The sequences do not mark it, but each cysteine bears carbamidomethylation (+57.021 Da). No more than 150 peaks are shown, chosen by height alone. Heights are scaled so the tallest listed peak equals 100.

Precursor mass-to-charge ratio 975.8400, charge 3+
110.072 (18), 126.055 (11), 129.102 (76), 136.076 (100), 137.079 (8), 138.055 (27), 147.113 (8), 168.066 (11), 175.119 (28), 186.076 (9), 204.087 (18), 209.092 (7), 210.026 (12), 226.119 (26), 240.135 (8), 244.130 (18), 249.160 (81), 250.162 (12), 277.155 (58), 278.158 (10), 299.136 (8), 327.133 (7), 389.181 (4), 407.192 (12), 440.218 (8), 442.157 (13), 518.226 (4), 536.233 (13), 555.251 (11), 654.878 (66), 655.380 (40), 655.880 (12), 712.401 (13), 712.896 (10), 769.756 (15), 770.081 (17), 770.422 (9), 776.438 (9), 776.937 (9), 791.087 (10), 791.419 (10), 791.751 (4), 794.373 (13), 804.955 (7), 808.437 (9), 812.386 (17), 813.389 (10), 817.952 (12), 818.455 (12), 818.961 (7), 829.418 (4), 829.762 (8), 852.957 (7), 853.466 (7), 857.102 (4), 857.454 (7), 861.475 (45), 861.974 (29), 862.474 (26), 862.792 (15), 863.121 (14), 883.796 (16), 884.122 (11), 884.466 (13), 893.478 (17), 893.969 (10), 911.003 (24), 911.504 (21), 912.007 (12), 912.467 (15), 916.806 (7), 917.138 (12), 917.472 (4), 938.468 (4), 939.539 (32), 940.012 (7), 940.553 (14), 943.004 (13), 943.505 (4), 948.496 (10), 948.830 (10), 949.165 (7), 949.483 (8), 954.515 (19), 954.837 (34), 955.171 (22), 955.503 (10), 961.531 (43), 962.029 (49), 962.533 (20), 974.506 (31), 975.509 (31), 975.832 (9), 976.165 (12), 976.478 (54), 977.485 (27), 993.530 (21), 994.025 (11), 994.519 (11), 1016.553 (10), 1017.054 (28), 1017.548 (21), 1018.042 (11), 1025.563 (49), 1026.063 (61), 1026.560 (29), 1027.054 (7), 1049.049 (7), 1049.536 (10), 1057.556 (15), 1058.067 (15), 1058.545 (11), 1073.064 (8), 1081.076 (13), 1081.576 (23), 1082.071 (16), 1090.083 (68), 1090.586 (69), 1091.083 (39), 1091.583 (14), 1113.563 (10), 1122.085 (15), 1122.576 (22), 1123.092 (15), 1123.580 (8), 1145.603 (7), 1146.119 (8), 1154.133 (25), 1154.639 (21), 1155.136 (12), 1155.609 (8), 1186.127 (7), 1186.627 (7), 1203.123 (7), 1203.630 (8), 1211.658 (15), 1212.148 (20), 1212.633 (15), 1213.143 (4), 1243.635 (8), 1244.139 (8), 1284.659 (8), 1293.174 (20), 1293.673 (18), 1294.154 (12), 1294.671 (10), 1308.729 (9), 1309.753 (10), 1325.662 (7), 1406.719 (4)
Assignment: LYYDKEQTVSM[Oxidation]KDNVRPLQQLGQR
Confidence in the match: 0.90
Other candidates: none close
Mods: oxidation on M11; Chemical formula: C126H205N37O41S; Theoretical neutral mass: 2924.4814 Da; Matched intensity: 54%; Backbone bonds with an ion: 14 of 23; Protein match: Carbonic anhydrase 4 (CA4, P22748)
Fragment assignments: y1 = 175.119, y8 = 939.539, y11 = 1308.729, y11++ = 654.878, y12++ = 712.401, y13++ = 776.438, y15++ = 893.478, y16++ = 943.004, y17++ = 993.530, y18++ = 1057.556, y19++ = 1122.085, y20++ = 1186.127, y21++ = 1243.635, y23++ = 1406.719, b2 = 277.155, b3 = 440.218, b4 = 555.251, b6 = 812.386, y15-CH4SO++ = 861.475, y16-CH4SO++ = 911.003, y17-CH4SO++ = 961.531, y18-CH4SO++ = 1025.563, y18-NH3++ = 1049.049, y19-CH4SO++ = 1090.083, y19-NH3++ = 1113.563, y20-CH4SO++ = 1154.133, b6-H2O = 794.373, a2 = 249.160, p+++ = 975.832, internal YDK = 407.192, internal YYD = 442.157, internal YDKE = 536.233, imm Y = 136.076, imm Y 13C = 137.079, a2 13C = 250.162, b2 13C = 278.158, y11++ 13C = 655.380, y11++ 13C2 = 655.880, y13++ 13C = 776.937, b6 13C = 813.389, y15-CH4SO++ 13C = 861.974, y15-CH4SO++ 13C2 = 862.474, y16-CH4SO++ 13C = 911.504, y16-CH4SO++ 13C2 = 912.007, y16++ 13C = 943.505, y17-CH4SO++ 13C = 962.029, y17-CH4SO++ 13C2 = 962.533, p+++ 13C = 976.165, y17++ 13C = 994.025, y17++ 13C2 = 994.519, y18-CH4SO++ 13C = 1026.063, y18-CH4SO++ 13C2 = 1026.560, y18-CH4SO++ 13C3 = 1027.054, y19-CH4SO++ 13C = 1090.586, y19-CH4SO++ 13C2 = 1091.083, y19-CH4SO++ 13C3 = 1091.583, y20-CH4SO++ 13C = 1154.639, y20-CH4SO++ 13C2 = 1155.136, y20++ 13C = 1186.627, y21++ 13C = 1244.139

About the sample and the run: Sample origin: Homo sapiens. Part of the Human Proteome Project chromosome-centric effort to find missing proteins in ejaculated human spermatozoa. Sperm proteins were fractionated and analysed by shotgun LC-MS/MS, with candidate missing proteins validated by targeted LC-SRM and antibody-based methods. The sample: material: ejaculated spermatozoa. Proteins were proteolysed with trypsin. Fragmentation: HCD.